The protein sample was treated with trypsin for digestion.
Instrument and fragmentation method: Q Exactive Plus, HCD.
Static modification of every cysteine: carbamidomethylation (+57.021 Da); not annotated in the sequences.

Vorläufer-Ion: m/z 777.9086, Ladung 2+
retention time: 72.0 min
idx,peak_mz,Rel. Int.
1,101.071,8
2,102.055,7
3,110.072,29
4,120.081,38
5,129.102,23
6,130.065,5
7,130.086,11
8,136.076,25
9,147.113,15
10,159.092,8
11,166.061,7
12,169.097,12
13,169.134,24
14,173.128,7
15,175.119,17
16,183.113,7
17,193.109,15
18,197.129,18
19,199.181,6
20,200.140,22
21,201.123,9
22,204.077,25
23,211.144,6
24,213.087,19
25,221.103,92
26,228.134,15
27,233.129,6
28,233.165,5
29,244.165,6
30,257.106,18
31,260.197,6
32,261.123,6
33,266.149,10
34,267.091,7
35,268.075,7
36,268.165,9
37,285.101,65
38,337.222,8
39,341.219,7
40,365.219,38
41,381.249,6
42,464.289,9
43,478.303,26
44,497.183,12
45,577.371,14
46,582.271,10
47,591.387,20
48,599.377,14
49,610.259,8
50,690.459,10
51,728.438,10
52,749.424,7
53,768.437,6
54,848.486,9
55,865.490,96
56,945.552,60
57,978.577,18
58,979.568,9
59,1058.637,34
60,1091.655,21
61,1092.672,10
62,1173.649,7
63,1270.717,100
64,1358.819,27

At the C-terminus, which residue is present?
Arginine, symbol R.

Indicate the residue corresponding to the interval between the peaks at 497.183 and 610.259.
The interval measures 113.076 and matches leucine or isoleucine (L/I), residue mass 113.084.

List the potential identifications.
M[Oxidation]HPDIPVSVIFGAR, probability 99%

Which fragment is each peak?
110.072,H immonium
120.081,F immonium
175.119,y1
221.103,b2-CH4SO
257.106,a2
267.091,b2-H2O
285.101,b2
497.183,b4
582.271,a5
610.259,b5
749.424,y7
848.486,y8
945.552,y9
1058.637,y10
1173.649,y11
1270.717,y12
Apparently also in the isolation window: VPPAVIIPPAAPLSGR, 2+, precursor 777.97. Ions: b2 197.129, b4 365.219, b5 464.289, b6 577.371, b7 690.459, y8 768.437, y9 865.490, y10 978.577, y11 1091.655, y14 1358.819